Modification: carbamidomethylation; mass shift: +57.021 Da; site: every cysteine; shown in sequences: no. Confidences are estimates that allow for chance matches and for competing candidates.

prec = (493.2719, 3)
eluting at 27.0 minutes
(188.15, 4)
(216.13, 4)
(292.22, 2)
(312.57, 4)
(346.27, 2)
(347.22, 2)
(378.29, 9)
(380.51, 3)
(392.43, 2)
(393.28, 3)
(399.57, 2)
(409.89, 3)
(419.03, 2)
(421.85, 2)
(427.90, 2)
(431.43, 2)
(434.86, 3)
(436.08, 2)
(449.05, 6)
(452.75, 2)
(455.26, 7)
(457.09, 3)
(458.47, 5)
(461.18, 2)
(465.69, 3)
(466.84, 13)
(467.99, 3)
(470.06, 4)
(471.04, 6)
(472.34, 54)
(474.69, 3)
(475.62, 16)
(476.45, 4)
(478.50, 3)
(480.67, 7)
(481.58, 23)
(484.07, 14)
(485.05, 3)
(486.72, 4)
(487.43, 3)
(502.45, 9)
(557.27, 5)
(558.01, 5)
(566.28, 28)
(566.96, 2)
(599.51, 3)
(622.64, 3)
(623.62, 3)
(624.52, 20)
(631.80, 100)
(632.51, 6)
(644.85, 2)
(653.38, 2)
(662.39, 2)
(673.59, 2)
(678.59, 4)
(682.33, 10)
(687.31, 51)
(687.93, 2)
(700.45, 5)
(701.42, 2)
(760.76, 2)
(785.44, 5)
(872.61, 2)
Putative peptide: NTMQAATK[+8.0142]PGITTK[+8.0142]
Match probability: 99%
Modifications: a heavy SILAC label on K8 and a heavy SILAC label on K14; Molecular formula: C49[13C]12H108N14[15N]4O21S; Calculated monoisotopic mass: 1476.7941 Da; Precursor mass error: -0.2 ppm; Matched intensity: 39%; Bond coverage: 7 of 13; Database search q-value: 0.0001; From protein: Methionine aminopeptidase (map, P0A078); Species: Staphylococcus aureus; Observed mass: 1476.794 Da; Residues the ladder does not order: T7-K8, P9-K14
Peak assignments: 624.52 (y(6)), 431.43 (y(8)²⁺), 466.84 (y(9)²⁺), 502.45 (y(10)²⁺), 566.28 (y(11)²⁺), 378.29 (y(11)³⁺), 631.80 (y(12)²⁺), 682.33 (y(13)²⁺), 216.13 (b(2)), 427.90 (b(8)²⁺), 188.15 (a(2))

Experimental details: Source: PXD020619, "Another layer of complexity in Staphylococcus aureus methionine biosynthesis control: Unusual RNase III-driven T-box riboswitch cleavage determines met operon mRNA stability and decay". The sample was obtained from Staphylococcus aureus subsp. aureus str. Newman. Digestion enzyme: trypsin. Method used for fragmentation: CID. MS2 resolution: low (0.5 m/z tolerance).